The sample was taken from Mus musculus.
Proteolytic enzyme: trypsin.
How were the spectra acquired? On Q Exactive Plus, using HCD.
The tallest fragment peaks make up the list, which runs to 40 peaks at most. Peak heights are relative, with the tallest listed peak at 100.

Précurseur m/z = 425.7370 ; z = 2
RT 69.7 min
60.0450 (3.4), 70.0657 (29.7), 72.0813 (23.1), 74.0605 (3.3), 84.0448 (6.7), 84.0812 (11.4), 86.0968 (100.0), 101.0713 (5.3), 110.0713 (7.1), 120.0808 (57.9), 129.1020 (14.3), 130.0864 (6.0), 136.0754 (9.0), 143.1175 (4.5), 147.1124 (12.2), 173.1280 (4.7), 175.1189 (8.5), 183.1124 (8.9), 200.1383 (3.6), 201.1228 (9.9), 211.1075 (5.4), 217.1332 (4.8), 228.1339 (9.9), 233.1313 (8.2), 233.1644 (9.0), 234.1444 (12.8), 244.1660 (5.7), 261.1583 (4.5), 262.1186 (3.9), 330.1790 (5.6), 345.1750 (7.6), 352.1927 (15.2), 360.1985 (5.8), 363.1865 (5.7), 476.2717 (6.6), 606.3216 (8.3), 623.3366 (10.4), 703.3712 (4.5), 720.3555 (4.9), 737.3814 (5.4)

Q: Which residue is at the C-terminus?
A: Lysine, symbol K.

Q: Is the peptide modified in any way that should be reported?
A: Modifications to report: none.

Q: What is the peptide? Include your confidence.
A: LNFLESK [0.99]

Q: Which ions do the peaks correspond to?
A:
* 60.05 = imm(S)
* 84.04 = imm(E-H2O)
* 84.08 = imm(K-NH3)
* 86.10 = imm(L/I)
* 120.08 = imm(F)
* 129.10 = y1-H2O
* 130.09 = y1-NH3
* 147.11 = y1
* 200.14 = a2
* 211.11 = b2-NH3
* 228.13 = b2
* 233.16 = internal-FL-CO
* 234.14 = y2
* 261.16 = internal-FL
* 262.12 = internal-NF
* 345.18 = y3-H2O
* 363.19 = y3
* 476.27 = y4
* 623.34 = y5
* 720.36 = y6-NH3
* 737.38 = y6

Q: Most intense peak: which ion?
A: The peak at m/z 86.0968 is the ion imm(L/I), which here means the immonium ion of leucine or isoleucine.

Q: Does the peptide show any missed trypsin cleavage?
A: It has none.

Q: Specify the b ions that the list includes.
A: b2.

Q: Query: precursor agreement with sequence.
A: The m/z should be 425.7371 in theory, so the error is -0.2 ppm.